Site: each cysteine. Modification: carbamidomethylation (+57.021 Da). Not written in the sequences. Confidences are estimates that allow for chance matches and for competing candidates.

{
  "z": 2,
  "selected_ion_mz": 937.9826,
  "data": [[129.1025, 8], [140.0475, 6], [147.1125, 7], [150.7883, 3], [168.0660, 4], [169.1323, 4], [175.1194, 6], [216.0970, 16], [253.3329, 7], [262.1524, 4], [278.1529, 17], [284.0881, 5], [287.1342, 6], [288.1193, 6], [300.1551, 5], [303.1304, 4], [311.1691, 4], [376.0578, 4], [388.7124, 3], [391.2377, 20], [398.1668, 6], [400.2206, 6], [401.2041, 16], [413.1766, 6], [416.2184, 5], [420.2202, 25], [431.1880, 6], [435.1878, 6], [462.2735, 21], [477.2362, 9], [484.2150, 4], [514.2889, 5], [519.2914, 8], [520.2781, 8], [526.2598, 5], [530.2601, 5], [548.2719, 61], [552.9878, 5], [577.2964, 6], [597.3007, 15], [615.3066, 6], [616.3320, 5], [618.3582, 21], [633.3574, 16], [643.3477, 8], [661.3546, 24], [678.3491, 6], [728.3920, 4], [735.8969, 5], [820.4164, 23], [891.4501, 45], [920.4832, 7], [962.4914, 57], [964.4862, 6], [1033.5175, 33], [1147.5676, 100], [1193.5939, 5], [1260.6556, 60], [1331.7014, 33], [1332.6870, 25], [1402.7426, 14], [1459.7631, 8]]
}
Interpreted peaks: 175.12 -> y1, 262.15 -> y2, 420.22 -> y4, 519.29 -> y5, 618.36 -> y6, 820.42 -> y8, 891.45 -> y9, 962.49 -> y10, 1033.52 -> y11, 1147.57 -> y12, 1260.66 -> y13, 1331.70 -> y14, 1402.74 -> y15, 1459.76 -> y16, 416.22 -> b4, 615.31 -> b7, 728.39 -> b8, 311.17 -> b3-H2O, 526.26 -> b6-H2O, 597.30 -> b7-H2O, 216.10 -> SQ internal, 287.13 -> SGAA internal, 303.13 -> SQS internal, 401.20 -> SDVV internal
Sequence: LSQSGAALNAAASDVVSASR
Confidence: high
Runners-up: none
Modified residues: none
Formula: C76H131N25O30
Share of listed intensity explained: 59%
Backbone bonds with an ion: 14 of 19
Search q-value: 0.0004
Taxon: Nematostella vectensis
Precursor neutral mass: 1873.951 Da
Order taken from the database: L1-S4, S13-D14, S17-A18

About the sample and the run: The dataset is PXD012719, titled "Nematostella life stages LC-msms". The sample was taken from Nematostella vectensis. The peptides result from digestion with trypsin. Which instrument? Q Exactive. These are deconvoluted peaks, so an ion of higher charge, the precursor included, can appear at its 1+ m/z.